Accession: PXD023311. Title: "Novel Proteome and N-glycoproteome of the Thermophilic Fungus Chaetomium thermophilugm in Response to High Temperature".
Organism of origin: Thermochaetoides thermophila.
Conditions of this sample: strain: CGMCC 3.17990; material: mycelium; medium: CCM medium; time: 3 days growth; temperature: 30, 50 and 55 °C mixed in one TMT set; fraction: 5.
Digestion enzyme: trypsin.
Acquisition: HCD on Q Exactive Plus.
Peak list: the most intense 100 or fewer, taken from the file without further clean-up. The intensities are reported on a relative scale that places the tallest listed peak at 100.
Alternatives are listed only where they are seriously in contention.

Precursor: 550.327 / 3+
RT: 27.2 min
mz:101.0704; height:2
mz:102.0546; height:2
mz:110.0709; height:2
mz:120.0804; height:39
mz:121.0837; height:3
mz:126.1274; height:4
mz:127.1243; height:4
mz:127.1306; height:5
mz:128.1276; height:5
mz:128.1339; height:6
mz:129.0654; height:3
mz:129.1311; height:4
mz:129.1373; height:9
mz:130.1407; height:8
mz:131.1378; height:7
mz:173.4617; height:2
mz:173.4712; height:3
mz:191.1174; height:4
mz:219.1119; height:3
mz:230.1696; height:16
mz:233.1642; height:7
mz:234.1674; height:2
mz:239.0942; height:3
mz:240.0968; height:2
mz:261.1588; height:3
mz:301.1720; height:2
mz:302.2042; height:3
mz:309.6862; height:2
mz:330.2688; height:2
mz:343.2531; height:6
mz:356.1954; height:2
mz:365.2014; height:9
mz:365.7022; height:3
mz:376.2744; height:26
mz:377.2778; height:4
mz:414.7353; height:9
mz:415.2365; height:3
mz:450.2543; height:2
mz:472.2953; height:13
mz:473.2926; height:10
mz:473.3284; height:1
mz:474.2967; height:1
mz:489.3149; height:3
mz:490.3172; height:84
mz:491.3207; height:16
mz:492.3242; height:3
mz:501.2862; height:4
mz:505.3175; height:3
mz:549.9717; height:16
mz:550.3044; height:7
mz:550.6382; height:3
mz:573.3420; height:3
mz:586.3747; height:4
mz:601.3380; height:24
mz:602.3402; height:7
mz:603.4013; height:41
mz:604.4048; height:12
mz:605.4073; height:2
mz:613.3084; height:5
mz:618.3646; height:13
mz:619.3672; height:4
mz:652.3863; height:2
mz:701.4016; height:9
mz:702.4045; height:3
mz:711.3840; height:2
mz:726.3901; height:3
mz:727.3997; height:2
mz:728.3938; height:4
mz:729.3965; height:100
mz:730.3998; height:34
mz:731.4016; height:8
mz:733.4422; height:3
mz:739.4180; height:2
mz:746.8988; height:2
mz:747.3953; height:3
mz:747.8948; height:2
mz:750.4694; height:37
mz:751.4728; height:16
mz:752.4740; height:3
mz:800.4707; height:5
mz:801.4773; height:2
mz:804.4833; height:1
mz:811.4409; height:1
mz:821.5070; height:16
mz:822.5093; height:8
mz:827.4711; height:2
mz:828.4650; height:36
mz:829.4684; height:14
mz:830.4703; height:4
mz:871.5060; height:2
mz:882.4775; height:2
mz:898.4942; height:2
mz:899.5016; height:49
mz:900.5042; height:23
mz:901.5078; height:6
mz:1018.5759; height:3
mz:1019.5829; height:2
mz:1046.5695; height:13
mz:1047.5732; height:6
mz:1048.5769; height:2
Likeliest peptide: (tmt)-LEEQVAFLNK(tmt) [99%]
Elemental formula: C70[13C]8H127N15[15N]2O21
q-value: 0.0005
Protein match: Protein CMS1 (CSM1, G0S1B3)
Organism: Chaetomium thermophilum
Measured neutral mass: 1647.959 Da
Residues the ladder does not order: none
Fragment assignments: b4 = 729.3965 | y2 = 490.3172 | b6 = 899.5016 | y3 = 603.4013 | imm(F) = 120.0804 | y4 = 750.4694 | b5 = 828.4650 | b4 isotope = 730.3998 | y1 = 376.2744 | b3 = 601.3380 | b6 isotope = 900.5042 | y2 isotope = 491.3207 | y4 isotope = 751.4728 | y5 = 821.5070 | cleaved tag = 230.1696 | b5 isotope = 829.4684 | b7 = 1046.5695 | b2 = 472.2953 | y3 isotope = 604.4048 | y2-NH3 = 473.2926 | tag reporter = 129.1373 | a4 = 701.4016 | y5 isotope = 822.5093 | tag reporter = 130.1407 | b4 2nd isotope = 731.4016 | FL-CO internal = 233.1642 | tag reporter = 131.1378 | b3 isotope = 602.3402 | b7 isotope = 1047.5732 | b6 2nd isotope = 901.5078 | tag reporter = 128.1339 | b1 = 343.2531 | a5 = 800.4707 | tag reporter = 128.1276 | tag reporter = 127.1306 | tag reporter = 126.1274 | tag reporter = 129.1311 | AF-CO internal = 191.1174 | tag reporter = 127.1243 | y3-NH3 = 586.3747 | b5 2nd isotope = 830.4703 | y1 isotope = 377.2778 | a7 = 1018.5759 | imm(F) isotope = 121.0837 | AF internal = 219.1119 | y2 2nd isotope = 492.3242 | y4-NH3 = 733.4422 | y3(2+) = 302.2042 | a4 isotope = 702.4045 | FL internal = 261.1588 | a3 = 573.3420 | y4 2nd isotope = 752.4740 | b7 2nd isotope = 1048.5769 | a6 = 871.5060 | y3 2nd isotope = 605.4073 | a5 isotope = 801.4773 | b4-H2O = 711.3840 | FL-CO internal isotope = 234.1674 | b6-NH3 = 882.4775 | a7 isotope = 1019.5829 | imm(E) = 102.0546 | imm(Q) = 101.0704 | b5-NH3 = 811.4409 | y2-NH3 isotope = 474.2967 | y5-NH3 = 804.4833